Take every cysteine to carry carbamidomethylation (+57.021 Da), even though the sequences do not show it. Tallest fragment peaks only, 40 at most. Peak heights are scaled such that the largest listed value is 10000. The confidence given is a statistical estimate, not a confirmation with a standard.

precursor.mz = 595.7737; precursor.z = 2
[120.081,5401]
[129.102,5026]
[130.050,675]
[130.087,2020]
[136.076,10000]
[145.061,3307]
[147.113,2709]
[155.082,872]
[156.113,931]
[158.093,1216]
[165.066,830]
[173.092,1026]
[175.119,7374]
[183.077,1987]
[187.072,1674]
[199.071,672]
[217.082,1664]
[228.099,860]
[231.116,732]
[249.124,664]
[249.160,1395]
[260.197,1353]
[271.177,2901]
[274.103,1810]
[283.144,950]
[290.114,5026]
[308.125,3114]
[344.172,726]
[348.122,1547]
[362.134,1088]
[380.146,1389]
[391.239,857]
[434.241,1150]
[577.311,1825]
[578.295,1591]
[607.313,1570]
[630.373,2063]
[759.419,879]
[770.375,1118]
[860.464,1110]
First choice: SGEFYSEMIK (99%)
Calculated monoisotopic mass: 1189.5325 Da
Mass error: +0.3 ppm
Cleavages seen: 7 of 9
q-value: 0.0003
Species: Treponema denticola
Neutral mass: 1189.533 Da
Peak labels: 120.081 is imm F, 129.102 is y1-H2O+, 130.087 is y1-NH3+, 136.076 is imm Y, 145.061 is b2+, 147.113 is y1+, 260.197 is y2+, 274.103 is b3+, 348.122 is internal-SEM, 362.134 is internal-YSE-H2O, 380.146 is internal-YSE, 391.239 is y3+, 607.313 is y5+, 770.375 is y6+

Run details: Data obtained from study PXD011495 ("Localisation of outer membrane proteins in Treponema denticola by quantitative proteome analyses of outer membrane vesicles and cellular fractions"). Source species: Treponema denticola ATCC 35405. Sample details: strain: ATCC 35405. The peptides come from proteins digested with trypsin. Acquired on Q Exactive with HCD.